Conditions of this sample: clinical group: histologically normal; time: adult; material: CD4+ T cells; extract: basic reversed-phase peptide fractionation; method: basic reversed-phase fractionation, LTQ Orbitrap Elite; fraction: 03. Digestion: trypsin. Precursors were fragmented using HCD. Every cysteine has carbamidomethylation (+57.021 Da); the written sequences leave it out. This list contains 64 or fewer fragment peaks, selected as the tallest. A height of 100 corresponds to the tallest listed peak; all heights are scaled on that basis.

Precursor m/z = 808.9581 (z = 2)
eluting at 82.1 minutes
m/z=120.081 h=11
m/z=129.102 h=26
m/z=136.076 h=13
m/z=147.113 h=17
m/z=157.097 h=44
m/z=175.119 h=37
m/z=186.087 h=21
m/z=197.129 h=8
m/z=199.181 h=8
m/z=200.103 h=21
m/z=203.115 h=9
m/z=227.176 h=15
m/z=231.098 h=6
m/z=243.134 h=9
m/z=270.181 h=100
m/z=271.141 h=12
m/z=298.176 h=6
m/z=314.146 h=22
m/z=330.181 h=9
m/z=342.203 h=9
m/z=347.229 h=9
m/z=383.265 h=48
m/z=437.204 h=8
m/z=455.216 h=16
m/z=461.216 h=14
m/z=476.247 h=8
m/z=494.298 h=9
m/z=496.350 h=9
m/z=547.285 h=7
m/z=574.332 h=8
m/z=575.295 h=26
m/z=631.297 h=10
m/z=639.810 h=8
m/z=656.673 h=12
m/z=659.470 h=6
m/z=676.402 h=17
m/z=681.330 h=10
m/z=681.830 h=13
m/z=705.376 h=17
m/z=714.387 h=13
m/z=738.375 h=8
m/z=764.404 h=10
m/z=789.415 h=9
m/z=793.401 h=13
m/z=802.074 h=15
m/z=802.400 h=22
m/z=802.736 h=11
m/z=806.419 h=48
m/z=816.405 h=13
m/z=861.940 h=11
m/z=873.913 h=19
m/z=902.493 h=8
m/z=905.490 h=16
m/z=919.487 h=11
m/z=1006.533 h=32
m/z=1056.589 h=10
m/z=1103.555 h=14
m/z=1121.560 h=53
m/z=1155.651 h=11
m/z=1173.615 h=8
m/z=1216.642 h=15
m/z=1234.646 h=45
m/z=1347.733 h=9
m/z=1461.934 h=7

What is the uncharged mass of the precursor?
M = (m/z − 1.00728) × 2 = 1615.902 Da.

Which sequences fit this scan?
{"[Carbamyl]-LLLLDTVTMQVTAR": "99%"}

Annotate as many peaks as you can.
* 270.181 = b2+
* 1121.560 = y10+
* 383.265 = b3+
* 806.419 = y7+
* 1234.646 = y11+
* 157.097 = b1+
* 175.119 = y1+
* 1006.533 = y9+
* 129.102 = a1+
* 705.376 = y6+
* 905.490 = y8+
* 1216.642 = y11-H2O+
* 227.176 = int. LL
* 1103.555 = y10-H2O+
* 342.203 = int. LLD
* 496.350 = b4+
* 1347.733 = y12+
* 330.181 = y3-NH3+
* 574.332 = y5+
* 199.181 = int. LL-CO
Probable second peptide in the scan: VYSAAILEYLTAEVLELAGNASK, 3+, precursor 809.10. Ions: y1+ 147.113, y5+ 476.247, y6+ 547.285, y8+ 789.415, y9+ 902.493